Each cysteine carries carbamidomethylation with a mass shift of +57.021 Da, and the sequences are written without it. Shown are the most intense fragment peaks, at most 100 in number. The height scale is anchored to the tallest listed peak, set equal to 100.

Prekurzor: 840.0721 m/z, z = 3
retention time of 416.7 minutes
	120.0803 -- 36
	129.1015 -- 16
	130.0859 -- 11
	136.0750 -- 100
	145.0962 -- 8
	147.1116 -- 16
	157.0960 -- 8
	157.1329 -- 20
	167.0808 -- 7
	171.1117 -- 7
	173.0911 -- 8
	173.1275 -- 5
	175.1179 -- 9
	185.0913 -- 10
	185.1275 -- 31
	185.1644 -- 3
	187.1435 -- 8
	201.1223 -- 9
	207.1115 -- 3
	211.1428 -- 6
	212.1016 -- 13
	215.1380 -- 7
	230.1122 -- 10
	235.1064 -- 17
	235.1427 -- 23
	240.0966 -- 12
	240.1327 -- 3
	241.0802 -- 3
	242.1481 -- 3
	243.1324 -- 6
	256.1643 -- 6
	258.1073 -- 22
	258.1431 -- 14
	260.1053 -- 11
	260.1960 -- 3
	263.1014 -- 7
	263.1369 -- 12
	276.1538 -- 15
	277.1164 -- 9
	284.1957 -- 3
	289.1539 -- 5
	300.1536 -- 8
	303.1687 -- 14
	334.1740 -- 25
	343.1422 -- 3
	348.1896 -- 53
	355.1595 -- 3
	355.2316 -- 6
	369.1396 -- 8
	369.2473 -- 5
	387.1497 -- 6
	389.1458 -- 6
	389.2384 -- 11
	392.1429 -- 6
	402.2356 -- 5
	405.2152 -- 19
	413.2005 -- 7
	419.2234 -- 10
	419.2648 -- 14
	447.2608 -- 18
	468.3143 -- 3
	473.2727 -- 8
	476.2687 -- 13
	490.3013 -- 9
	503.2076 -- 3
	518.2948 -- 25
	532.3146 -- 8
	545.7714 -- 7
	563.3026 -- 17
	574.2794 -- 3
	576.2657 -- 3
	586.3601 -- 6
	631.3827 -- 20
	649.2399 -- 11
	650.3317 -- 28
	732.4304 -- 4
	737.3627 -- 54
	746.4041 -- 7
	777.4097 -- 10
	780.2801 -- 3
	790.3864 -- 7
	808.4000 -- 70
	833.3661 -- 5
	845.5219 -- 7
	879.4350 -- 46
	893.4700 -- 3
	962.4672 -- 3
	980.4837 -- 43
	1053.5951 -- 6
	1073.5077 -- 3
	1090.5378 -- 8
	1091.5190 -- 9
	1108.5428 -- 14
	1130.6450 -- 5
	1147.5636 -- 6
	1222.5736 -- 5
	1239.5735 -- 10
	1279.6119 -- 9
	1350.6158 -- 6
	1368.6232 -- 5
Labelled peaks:
- F immonium, 120.0803
- y1-H2O+, 129.1015
- y1-NH3+, 130.0859
- Y immonium, 136.0750
- internal TA-CO, 145.0962
- y1+, 147.1116
- a2+, 157.1329
- internal VA, 171.1117
- internal TA, 173.0911
- internal SL-CO, 173.1275
- b2+, 185.1275
- internal SL, 201.1223
- internal AY-CO, 207.1115
- internal QT-H2O, 212.1016
- internal LE-CO, 215.1380
- internal QT, 230.1122
- internal AY, 235.1064
- internal YV-CO, 235.1427
- internal EQ-H2O, 240.0966
- internal LE, 243.1324
- internal EQ, 258.1073
- y2-H2O+, 258.1431
- internal MQ, 260.1053
- internal DF, 263.1014
- internal YV, 263.1369
- y2+, 276.1538
- internal FE, 277.1164
- internal VAL, 284.1957
- internal ALD, 300.1536
- internal AYV, 334.1740
- b3+, 348.1896
- internal EQE-H2O, 369.1396
- internal EQE, 387.1497
- internal QEM, 389.1458
- y3+, 389.2384
- internal DFE, 392.1429
- a4+, 419.2648
- b4+, 447.2608
- y4+, 476.2687
- a5+, 490.3013
- b5+, 518.2948
- y11-H2O++, 545.7714
- y5+, 563.3026
- b6+, 631.3827
- y6+, 650.3317
- y7+, 737.3627
- b7+, 746.4041
- y8-H2O+, 790.3864
- y8+, 808.4000
- y9+, 879.4350
- b8+, 893.4700
- y10-H2O+, 962.4672
- y10+, 980.4837
- y11-H2O+, 1090.5378
- y11-NH3+, 1091.5190
- y11+, 1108.5428
- y12+, 1239.5735
- b11+, 1279.6119
- y13-H2O+, 1350.6158
- y13+, 1368.6232
Possible sequences:
  LAYVALDFEQEMQTAASSSSLEK	very strong, 99%
Elemental formula: C109H172N26O40S | Calculated monoisotopic mass: 2517.1945 Da | Matched intensity: 81% | Bond coverage: 20 of 22 | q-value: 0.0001 | Precursor neutral mass: 2517.194 Da | Order not shown by the fragments: L1-A2, E9-Q10

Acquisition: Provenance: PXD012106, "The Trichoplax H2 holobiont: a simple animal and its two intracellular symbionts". The sample was prepared from Trichoplax sp. H2. Experimental condition: material: whole animals. The protease used was trypsin. Mass spectrometer: Q Exactive. Fragmentation method: HCD.